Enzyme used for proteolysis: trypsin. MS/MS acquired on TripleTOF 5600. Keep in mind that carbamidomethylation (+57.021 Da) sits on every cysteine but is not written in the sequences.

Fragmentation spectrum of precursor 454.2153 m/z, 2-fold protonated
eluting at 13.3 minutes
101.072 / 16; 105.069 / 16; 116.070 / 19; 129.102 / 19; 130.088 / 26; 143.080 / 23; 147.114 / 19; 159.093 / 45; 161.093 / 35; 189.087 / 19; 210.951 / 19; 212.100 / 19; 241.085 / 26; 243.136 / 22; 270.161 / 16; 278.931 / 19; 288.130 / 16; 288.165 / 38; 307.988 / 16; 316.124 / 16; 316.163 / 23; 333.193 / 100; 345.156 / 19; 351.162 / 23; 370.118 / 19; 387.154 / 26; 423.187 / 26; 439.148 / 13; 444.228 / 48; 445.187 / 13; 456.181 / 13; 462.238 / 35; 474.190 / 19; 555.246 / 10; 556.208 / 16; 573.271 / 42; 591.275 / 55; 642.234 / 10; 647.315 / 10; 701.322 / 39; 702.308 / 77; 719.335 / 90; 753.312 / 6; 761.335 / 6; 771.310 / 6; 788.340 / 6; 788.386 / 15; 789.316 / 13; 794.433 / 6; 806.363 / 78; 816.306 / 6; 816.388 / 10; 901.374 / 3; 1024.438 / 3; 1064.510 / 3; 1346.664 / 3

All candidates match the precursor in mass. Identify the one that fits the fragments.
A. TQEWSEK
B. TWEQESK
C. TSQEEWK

C; TSQEEWK.

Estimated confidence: 0.90
Assignments:
y(2) 333.193
y(5) 719.335
y(6) 806.363
y(5)-NH3 702.308
y(4) 591.275
y(3)-H2O 444.228
imm. W 159.093
y(4)-H2O 573.271
y(5)-H2O 701.322
a(2) 161.093
y(3) 462.238
y(1)-NH3 130.088
internal-QEE 387.154
y(2)-NH3 316.163
y(5)-H2O²⁺ 351.162
y(1)-H2O 129.102
y(1) 147.114
b(2) 189.087
imm. Q 101.072